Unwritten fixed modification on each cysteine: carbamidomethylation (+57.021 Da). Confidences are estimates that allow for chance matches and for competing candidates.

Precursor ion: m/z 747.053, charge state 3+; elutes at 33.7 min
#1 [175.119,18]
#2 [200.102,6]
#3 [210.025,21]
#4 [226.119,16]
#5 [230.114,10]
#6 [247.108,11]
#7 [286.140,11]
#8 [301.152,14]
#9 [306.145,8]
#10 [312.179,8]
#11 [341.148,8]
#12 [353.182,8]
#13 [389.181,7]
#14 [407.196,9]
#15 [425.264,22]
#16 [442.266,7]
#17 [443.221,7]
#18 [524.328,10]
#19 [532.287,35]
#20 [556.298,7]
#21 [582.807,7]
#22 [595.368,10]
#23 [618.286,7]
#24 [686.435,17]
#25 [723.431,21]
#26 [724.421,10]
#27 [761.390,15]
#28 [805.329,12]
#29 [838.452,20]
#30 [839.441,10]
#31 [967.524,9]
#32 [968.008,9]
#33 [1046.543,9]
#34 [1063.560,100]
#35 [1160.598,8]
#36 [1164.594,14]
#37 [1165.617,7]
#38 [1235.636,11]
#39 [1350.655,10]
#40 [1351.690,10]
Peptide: AAYTQALGLDATPQDQAVLHR (prob. 0.99)
Modifications: none | Calculated monoisotopic mass: 2238.1393 Da | Bonds covered: 13 of 20 | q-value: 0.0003 | Residues the ladder does not order: A1-Y3, Q5-L9, P13-Q14
Labelled peaks: 175.119 (y(1) +R), 312.179 (y(2) +H), 425.264 (y(3) +L), 524.328 (y(4) +V), 595.368 (y(5) +A), 723.431 (y(6) +Q), 838.452 (y(7) +D), 1063.560 (y(9) +PQ), 532.287 (y(9)^2+), 1164.594 (y(10) +T), 582.807 (y(10)^2+), 1235.636 (y(11) +A), 1350.655 (y(12) +D), 967.524 (y(18)^2+), 306.145 (b(3) +AAY), 407.196 (b(4) +T), 1046.543 (y(9)-NH3), 389.181 (b(4)-H2O), 200.102 (QA internal), 226.119 (PQ internal), 230.114 (TQ internal), 286.140 (GLD internal), 301.152 (TQA internal), 341.148 (PQD internal)

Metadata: Taxon: Homo sapiens. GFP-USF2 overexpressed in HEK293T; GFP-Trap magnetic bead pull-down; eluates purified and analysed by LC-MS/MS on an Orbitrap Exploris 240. Recorded for this sample: strain: HEK293T; material: cells; genotype: overexpression of GFP-USF2; treatment: GFP-Trap pull-down (bait GFP-USF2); extract: GFP-Trap eluate. Digested with trypsin. Acquisition details: instrument Orbitrap Exploris 240, fragmentation HCD.